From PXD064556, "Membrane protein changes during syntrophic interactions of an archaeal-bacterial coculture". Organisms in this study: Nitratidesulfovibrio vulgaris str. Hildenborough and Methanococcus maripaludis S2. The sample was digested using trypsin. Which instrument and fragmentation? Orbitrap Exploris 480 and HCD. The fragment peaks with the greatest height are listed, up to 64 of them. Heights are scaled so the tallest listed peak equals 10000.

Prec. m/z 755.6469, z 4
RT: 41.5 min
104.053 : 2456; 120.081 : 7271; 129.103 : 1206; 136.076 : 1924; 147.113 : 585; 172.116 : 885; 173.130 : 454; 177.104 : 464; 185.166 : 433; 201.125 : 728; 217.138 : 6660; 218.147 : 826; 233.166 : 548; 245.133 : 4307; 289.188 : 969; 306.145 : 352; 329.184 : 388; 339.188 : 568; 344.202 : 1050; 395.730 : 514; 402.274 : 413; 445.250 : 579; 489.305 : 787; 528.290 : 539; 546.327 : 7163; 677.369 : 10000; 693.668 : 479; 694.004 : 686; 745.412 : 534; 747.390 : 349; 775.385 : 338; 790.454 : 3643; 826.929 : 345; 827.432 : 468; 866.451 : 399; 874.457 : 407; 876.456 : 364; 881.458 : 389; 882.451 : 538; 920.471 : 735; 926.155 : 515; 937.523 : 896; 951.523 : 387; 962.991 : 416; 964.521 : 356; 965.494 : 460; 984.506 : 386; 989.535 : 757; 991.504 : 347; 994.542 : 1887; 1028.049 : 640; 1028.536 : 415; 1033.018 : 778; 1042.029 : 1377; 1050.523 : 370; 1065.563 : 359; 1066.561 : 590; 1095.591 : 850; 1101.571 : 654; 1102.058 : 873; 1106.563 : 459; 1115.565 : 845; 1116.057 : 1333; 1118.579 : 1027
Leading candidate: MIVTTSDKIEGKEIESYTGFIMGSLAAK
Assignment confidence: very high, 99%
Lower-ranked matches: none found
Modifications: none
Molecular formula: C133H219N31O44S2
Precursor error: +9.6 ppm
Intensity explained: 80%
Bond coverage: 17 of 27
Protein: Heavy metal-binding domain-containing protein (MMP0025, Q6M192)
Residues: 1-28
Measured neutral mass: 3018.558 Da
Residues whose order the peaks leave open: M1-I2, T5-K8, G11-S16
Fragment ions:
147.113  y1
289.188  y3
402.274  y4
489.305  y5
546.327  y6
677.369  y7
339.188  y7++
790.454  y8
395.730  y8++
937.523  y9
994.542  y10
1095.591  y11
245.133  b2
344.202  b3
445.250  b4
876.456  b8
989.535  b9
1118.579  b10
881.458  b16++
962.991  b17++
1042.029  b19++
1115.565  b20++
129.103  y1-H2O
201.125  y2-NH3
528.290  b5-H2O
1033.018  b19-H2O++
217.138  a2
306.145  TGF internal
329.184  GSLA internal
104.053  Imm-M
120.081  Imm-F
136.076  Imm-Y
1116.057  b20++ 13C